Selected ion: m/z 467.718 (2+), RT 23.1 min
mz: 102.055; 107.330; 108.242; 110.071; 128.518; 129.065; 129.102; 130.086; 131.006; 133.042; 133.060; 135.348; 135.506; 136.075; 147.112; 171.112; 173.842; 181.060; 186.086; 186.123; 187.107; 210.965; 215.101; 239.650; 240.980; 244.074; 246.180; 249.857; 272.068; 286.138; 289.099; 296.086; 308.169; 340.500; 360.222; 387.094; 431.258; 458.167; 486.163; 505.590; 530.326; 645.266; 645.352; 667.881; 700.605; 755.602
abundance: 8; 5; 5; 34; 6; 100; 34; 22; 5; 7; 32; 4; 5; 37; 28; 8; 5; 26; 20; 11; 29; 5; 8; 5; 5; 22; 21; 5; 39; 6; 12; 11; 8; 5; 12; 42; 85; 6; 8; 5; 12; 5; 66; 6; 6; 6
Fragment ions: y1+ 147.112; y2+ 246.180; y3+ 360.222; y4+ 431.258; y5+ 530.326; y6+ 645.352; y1-H2O+ 129.102; y1-NH3+ 130.086; b2-H2O+ 272.068; b3-H2O+ 387.094; b4-H2O+ 486.163; a1+ 102.055; internal VA 171.112; internal AN 186.086; internal DV-CO 187.107; internal DV 215.101; internal DVA 286.138; imm(C(cam)) 133.042
Possible peptides:
* EC(+57.02)DVANVK 0.99
Mods: carbamidomethylation on C2
Chemical formula: C37H63N11O15S
Calculated monoisotopic mass: 933.4226 Da
Share of listed intensity explained: 54%
Bonds covered: 6 of 7
Source protein: Bm7008 (Bma-kdp-1, A0A0H5SAN7)
Position in protein: 39-46
Order not fixed by the main ion series: E1-C2

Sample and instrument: Sample organism: Brugia malayi. Worm lysis in SDS/DTT, FASP trypsin digestion, optional Fbs1-GYR N-glycopeptide enrichment, PNGase F deglycosylation in 18O water; nanoLC C18 (Aurora 25 cm) 180 min gradient, Q Exactive, top-10 stepped-energy HCD, technical triplicates. The digestion used trypsin. How were the spectra acquired? On Q Exactive, using HCD.